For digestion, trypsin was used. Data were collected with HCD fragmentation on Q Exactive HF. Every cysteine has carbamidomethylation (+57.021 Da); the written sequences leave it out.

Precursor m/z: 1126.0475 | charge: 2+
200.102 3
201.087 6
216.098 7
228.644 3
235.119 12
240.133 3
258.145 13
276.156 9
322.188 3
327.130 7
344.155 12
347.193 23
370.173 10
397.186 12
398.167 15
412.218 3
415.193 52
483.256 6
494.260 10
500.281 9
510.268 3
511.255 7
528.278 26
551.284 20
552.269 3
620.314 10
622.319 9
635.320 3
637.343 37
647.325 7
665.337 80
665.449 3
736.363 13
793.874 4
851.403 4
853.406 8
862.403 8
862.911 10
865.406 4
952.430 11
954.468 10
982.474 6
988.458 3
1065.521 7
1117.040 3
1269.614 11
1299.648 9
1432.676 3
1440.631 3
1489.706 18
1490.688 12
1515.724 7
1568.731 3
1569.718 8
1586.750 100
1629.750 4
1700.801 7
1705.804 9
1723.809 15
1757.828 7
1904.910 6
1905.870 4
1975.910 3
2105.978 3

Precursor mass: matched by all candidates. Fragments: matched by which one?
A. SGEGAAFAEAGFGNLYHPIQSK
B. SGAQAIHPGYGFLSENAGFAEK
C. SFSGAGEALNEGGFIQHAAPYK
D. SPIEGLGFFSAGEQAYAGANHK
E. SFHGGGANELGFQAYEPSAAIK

Final answer: B, SGAQAIHPGYGFLSENAGFAEK. b and y ions with a match: 0 for A, 27 for B, 0 for C, 0 for D and 0 for E.

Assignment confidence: very strong, 99%
Fragment ions: [(276.16, "y2 +EK"), (347.19, "y3 +A"), (494.26, "y4 +F"), (551.28, "y5 +G"), (622.32, "y6 +A"), (736.36, "y7 +N"), (865.41, "y8 +E"), (952.43, "y9 +S"), (1065.52, "y10 +L"), (1269.61, "y12 +GF"), (1432.68, "y13 +Y"), (1489.71, "y14 +G"), (1586.75, "y15 +P"), (793.87, "y15++"), (1723.81, "y16 +H"), (862.40, "y16++"), (954.47, "y18++ +AI"), (216.10, "b3 +SGA"), (344.16, "b4 +Q"), (415.19, "b5 +A"), (528.28, "b6 +I"), (665.34, "b7 +H"), (982.47, "b10 +PGY"), (1299.65, "b13 +GFL"), (1515.72, "b15 +SE"), (1700.80, "b17 +NA"), (1757.83, "b18 +G"), (258.15, "y2-H2O"), (1568.73, "y15-H2O"), (1569.72, "y15-NH3"), (1705.80, "y16-H2O"), (853.41, "y16-H2O++"), (327.13, "b4-NH3"), (397.19, "b5-H2O"), (398.17, "b5-NH3"), (510.27, "b6-H2O"), (511.26, "b6-NH3"), (647.33, "b7-H2O"), (500.28, "a6"), (637.34, "a7"), (1117.04, "precursor-H2O++"), (200.10, "internal AQ"), (201.09, "internal AE"), (235.12, "internal HP"), (322.19, "internal AIH"), (635.32, "internal PGYGFL"), (862.91, "y16++ iso1")]